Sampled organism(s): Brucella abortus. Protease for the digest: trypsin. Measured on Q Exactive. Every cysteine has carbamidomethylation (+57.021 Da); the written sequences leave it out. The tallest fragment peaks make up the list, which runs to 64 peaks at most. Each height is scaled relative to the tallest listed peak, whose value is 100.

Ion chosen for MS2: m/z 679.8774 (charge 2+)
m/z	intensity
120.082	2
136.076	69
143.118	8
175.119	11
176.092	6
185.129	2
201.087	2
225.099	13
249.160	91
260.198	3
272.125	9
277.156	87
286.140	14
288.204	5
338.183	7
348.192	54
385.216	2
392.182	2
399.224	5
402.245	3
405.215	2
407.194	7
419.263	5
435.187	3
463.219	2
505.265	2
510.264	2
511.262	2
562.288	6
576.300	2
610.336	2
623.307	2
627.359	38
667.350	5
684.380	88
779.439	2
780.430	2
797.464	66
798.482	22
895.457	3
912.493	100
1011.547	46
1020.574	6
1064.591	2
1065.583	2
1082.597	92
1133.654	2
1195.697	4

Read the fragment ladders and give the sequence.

The precursor's neutral mass is 1357.740 Da, given m/z 679.8774 and charge 2+.

Beginning at water plus a proton (19.018), read the y ions from the C-terminus:
y1 175.119: +156.101 = R
y2 288.204: +113.085 = L/I
y3 402.245: +114.041 = N
y5 627.359: +225.114 = a gap (could be P + Q, in either order)
y6 684.380: +57.021 = G
y7 797.464: +113.084 = L/I
y8 912.493: +115.029 = D
y10 1082.597: +170.104 = a gap (could be A + V, or G + L/I, in either order)
MH+ - last y ion: 276.15 = a gap (could be L/I + Y, in either order)

We read the b series from the N-terminus, starting from a proton (1.007):
b2 277.156: +276.149 = a gap (could be L/I + Y, in either order)
b3 348.192: +71.036 = A
b5 562.288: +214.096 = a gap (could be D + V, in either order)

Given the precursor mass, the b ion at 348.192 and the y ion at 912.493 break bonds that are 99.07 apart: V

Reading, N- to C-terminus: [276.149]AVDLG[225.114]NLR (unresolved stretches are given as masses). Leu and Ile weigh the same, so both are written L.

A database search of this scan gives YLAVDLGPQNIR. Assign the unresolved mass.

276.149 = YL (calculated 276.147)
225.114 = PQ (calculated 225.111)
Total: 1357.735 Da calculated, 1357.740 Da from the precursor.

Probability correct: 99%
Peak annotations:
- 136.076: imm. Y
- 175.119: y1
- 185.129: internal LA
- 249.160: a2
- 277.156: b2
- 286.140: internal AVD
- 288.204: y2
- 348.192: b3
- 385.216: y3-17
- 399.224: internal LAVD
- 402.245: y3
- 562.288: b5
- 610.336: y5-17
- 627.359: y5
- 667.350: y6-17
- 684.380: y6
- 797.464: y7
- 895.457: y8-17
- 912.493: y8
- 1064.591: y10-18
- 1082.597: y10